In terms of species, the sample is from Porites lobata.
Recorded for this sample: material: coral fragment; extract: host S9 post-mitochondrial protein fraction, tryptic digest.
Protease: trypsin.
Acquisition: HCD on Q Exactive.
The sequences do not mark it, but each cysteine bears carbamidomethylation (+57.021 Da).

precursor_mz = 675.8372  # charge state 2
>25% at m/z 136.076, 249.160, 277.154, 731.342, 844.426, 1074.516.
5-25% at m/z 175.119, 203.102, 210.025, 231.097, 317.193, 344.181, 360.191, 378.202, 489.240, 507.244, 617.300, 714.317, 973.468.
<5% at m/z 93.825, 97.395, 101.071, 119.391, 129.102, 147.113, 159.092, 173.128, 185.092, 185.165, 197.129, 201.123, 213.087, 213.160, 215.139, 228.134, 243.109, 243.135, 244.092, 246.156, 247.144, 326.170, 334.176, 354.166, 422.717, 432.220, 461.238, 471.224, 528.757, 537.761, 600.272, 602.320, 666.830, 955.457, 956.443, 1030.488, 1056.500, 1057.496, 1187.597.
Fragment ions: 101.07 (immonium Q), 136.08 (immonium Y), 175.12 (y(1)), 197.13 (int. IT-H2O), 203.10 (int. TE-CO), 213.09 (int. TE-H2O), 215.14 (int. IT), 228.13 (int. IN), 231.10 (int. TE), 243.11 (int. NQ), 243.14 (int. EI), 244.09 (int. GDA), 246.16 (y(2)), 249.16 (a(2)), 277.15 (b(2)), 317.19 (y(3)), 326.17 (int. ITE-H2O), 344.18 (int. ITE), 360.19 (b(3)-H2O), 378.20 (b(3)), 422.72 (y(8)²⁺), 432.22 (y(4)), 489.24 (y(5)), 507.24 (b(4)), 528.76 (y(10)-H2O²⁺), 537.76 (y(10)²⁺), 600.27 (y(6)-NH3), 602.32 (b(5)-H2O), 617.30 (y(6)), 666.83 (parent-H2O²⁺), 714.32 (y(7)-NH3), 731.34 (y(7)), 844.43 (y(8)), 955.46 (y(9)-H2O), 956.44 (y(9)-NH3), 973.47 (y(9)), 1056.50 (y(10)-H2O), 1057.50 (y(10)-NH3), 1074.52 (y(10)), 1187.60 (y(11))
Sequence: YITEINQGDAAR [confident, 99%]
Mods: none | Molecular formula: C57H91N17O21 | Theoretical neutral mass: 1349.6575 Da | Mass error: +1.7 ppm | Intensity explained: 91% | Protein: 14-3-3 domain-containing protein (PLOB_00047450, A0ABN8PT63) | Protein's organism: Porites lobata | Neutral mass: 1349.660 Da | Stretches of unproven order: none